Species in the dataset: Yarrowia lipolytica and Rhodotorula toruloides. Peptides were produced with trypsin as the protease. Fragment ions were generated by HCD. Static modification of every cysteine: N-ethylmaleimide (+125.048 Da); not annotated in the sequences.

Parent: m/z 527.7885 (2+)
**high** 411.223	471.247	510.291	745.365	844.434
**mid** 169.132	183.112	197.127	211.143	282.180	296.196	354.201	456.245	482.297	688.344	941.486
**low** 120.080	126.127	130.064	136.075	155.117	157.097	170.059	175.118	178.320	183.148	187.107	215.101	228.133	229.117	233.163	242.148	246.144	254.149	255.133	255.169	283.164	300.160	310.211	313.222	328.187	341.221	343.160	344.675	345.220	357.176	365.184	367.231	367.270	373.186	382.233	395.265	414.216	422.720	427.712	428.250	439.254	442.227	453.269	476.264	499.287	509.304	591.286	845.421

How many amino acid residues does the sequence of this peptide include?
The peptide is 10 residues long.

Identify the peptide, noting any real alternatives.
IPVGPDMLGR
ID confidence: very high, 99%
Next best: n/a

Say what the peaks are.
471.25  y9++
745.37  y7+
844.43  y8+
211.14  b2+
169.13  PV-CO internal
941.49  y9+
688.34  y6+
197.13  PV internal
183.15  a2+
476.26  y4+
310.21  b3+
254.15  PVG internal
344.68  y6++
373.19  y7++
422.72  y8++
367.23  b4+
175.12  y1+
591.29  y5+
157.10  VG internal
345.22  y3+

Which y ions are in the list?
y1, y3, y4, y5, y6, y7, y8 and y9.

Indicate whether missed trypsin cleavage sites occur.
No missed sites.

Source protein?
ATP synthase subunit alpha (Rt10032_c03g1679, A0A511KBE9, Rhodotorula toruloides), residues 123 to 132 (not unique: other genes encoding it, 3).

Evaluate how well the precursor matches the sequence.
m/z (calc) = 527.7893; error = -1.6 ppm.